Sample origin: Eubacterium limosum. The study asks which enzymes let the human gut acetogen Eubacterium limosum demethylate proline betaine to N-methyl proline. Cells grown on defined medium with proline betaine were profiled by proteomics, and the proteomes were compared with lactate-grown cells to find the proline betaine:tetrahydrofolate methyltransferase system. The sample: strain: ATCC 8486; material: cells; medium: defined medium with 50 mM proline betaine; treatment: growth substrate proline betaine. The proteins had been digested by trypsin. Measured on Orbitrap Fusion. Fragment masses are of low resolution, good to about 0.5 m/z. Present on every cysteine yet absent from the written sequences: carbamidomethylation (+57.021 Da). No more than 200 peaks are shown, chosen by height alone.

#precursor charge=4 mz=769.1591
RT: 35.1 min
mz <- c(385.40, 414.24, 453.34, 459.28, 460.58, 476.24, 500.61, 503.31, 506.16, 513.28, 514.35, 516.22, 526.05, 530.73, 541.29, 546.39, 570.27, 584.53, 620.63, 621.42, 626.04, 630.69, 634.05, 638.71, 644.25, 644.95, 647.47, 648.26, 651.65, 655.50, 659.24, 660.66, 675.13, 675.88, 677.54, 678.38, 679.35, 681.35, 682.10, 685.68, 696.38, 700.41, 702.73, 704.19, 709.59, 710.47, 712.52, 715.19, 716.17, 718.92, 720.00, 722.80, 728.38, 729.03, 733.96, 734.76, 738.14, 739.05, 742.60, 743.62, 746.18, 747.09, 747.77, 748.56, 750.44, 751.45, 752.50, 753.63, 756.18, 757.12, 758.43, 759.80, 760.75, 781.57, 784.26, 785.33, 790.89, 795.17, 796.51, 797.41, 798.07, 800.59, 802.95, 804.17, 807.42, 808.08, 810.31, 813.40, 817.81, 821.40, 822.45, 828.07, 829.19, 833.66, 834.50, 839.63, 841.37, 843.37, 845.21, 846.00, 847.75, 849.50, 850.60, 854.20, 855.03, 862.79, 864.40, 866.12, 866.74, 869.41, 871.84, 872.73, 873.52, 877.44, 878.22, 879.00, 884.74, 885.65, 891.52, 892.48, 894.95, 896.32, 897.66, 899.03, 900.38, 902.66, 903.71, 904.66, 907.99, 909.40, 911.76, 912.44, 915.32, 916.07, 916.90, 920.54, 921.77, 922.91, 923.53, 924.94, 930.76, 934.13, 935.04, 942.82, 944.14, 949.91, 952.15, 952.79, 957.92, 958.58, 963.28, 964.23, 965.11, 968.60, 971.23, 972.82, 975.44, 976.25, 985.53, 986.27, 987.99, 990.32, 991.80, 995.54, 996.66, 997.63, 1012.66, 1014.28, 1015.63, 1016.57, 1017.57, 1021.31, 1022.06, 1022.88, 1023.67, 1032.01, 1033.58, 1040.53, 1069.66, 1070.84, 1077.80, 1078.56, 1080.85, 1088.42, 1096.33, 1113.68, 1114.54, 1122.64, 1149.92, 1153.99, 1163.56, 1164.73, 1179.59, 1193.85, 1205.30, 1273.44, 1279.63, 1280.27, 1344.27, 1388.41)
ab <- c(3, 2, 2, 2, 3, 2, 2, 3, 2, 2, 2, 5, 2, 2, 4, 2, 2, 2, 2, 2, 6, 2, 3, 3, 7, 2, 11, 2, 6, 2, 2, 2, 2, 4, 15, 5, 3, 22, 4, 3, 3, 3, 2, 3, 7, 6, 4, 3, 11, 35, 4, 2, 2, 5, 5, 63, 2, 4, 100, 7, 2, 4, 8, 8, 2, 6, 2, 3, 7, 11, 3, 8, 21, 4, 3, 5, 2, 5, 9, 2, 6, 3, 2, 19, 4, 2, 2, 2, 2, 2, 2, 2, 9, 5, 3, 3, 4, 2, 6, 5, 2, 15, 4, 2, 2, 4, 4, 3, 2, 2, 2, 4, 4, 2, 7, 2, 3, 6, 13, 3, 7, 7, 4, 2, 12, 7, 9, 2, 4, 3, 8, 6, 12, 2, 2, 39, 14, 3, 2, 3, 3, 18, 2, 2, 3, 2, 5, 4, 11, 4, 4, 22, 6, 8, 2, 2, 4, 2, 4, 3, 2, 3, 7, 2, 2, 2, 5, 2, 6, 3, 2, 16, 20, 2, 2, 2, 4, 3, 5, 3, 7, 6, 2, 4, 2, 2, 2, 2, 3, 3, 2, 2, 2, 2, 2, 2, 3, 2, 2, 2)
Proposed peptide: ALEAGVQVMIEGPGHVPLNQIATTMQLQK
Estimated confidence: 99%
Elemental formula: C134H225N37O41S2; Monoisotopic mass: 3072.6100 Da; Precursor neutral mass: 3072.607 Da; Residues whose order the peaks leave open: A1-L2, E3-V6, Q7-L18, N19-Q20, M25-K29
Marked peaks: {"541.29": "b6", "647.47": "y5", "748.56": "y6", "849.50": "y7", "850.60": "y7 M+1", "900.38": "b18++", "920.54": "y8", "964.23": "y27+++", "1021.31": "b20++", "1033.58": "y9"}